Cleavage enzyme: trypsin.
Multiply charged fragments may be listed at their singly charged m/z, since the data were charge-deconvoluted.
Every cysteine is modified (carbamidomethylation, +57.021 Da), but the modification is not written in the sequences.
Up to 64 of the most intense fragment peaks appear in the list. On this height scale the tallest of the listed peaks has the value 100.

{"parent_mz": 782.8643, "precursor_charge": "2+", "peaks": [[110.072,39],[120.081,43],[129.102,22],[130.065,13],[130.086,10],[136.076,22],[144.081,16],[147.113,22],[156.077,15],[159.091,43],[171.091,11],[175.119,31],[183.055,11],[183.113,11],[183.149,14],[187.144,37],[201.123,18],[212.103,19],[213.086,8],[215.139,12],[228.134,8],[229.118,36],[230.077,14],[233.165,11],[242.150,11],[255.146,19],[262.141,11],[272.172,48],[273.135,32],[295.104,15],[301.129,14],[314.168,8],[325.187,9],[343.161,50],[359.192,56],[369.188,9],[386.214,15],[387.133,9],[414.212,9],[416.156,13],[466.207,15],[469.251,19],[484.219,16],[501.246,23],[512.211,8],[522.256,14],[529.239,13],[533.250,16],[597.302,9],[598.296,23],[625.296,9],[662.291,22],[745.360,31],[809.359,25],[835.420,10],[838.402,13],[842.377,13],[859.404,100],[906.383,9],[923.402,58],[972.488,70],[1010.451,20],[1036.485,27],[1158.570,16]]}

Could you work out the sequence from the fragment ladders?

Precursor record: m/z 782.8643 | charge 2+ | neutral mass 1563.714 Da.

y series, read from the C-terminus, starting from water plus a proton (19.018):
y1 175.119: +156.101 = R
y2 272.172: +97.053 = P
y3 386.214: +114.042 = N
y4 533.250: +147.036 = M(+15.99)
y5 662.291: +129.041 = E
y6 809.359: +147.068 = F
y7 923.402: +114.043 = N
y8 1036.485: +113.083 = L/I
From: last y ion; to: whole peptide (MH+); difference: 528.24 = a stretch of undetermined residues

b series, read from the N-terminus, beginning at a proton (1.007):
b2 229.118: +228.111 = a gap that could be D + L/I, or E + V, or M + P
b3 343.161: +114.043 = N
b4 529.239: +186.078 = W

Combined: [228.111]NWLNFEM[+15.9949]NPR. These steps give only the mass of each gap. L = Leu or Ile.

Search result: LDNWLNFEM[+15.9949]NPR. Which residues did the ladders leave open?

LD weighs 228.111, for the gap of 228.111.
Calculated mass 1563.714 Da; observed 1563.714 Da.

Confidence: 0.99
Marked peaks:
175.12: y(1)+
272.17: y(2)+
386.21: y(3)+
533.25: y(4)+
662.29: y(5)+
809.36: y(6)+
923.40: y(7)+
1036.49: y(8)+
229.12: b(2)+
343.16: b(3)+
529.24: b(4)+
255.15: y(2)-NH3+
369.19: y(3)-NH3+
469.25: y(4)-CH4SO+
598.30: y(5)-CH4SO+
745.36: y(6)-CH4SO+
859.40: y(7)-CH4SO+
906.38: y(7)-NH3+
972.49: y(8)-CH4SO+
1158.57: y(9)-CH4SO+
512.21: b(4)-NH3+
625.30: b(5)-NH3+
201.12: a(2)+
501.25: a(4)+
414.21: NWL internal
416.16: DNW internal
120.08: imm F
159.09: imm W